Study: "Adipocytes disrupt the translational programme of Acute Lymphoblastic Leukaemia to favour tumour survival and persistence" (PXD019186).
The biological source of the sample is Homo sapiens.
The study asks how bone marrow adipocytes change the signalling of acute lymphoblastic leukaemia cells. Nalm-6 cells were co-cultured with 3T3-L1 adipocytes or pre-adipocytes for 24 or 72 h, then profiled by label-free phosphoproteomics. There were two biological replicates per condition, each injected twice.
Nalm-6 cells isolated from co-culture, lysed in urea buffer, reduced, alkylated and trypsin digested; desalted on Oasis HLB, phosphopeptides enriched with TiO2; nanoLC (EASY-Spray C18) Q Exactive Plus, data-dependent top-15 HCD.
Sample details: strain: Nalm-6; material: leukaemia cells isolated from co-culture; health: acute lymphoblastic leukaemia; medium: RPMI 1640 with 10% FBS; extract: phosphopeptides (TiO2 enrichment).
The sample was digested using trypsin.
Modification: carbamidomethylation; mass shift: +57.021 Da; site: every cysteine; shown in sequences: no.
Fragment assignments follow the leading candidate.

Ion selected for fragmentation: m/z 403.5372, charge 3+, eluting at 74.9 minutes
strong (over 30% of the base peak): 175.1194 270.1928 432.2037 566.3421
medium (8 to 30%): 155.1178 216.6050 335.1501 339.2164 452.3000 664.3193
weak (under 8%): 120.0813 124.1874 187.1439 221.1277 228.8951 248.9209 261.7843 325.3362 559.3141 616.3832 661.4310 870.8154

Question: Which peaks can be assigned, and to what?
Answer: 175.12 is y(1); 216.61 is y(3)(2+); 270.19 is b(2); 335.15 is y(2); 339.22 is b(3)-98; 432.20 is y(3); 452.30 is b(4)-98; 566.34 is b(5)-98; 664.32 is b(5)

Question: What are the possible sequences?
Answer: RLS[Phospho]LNLPCR
ID confidence: 99%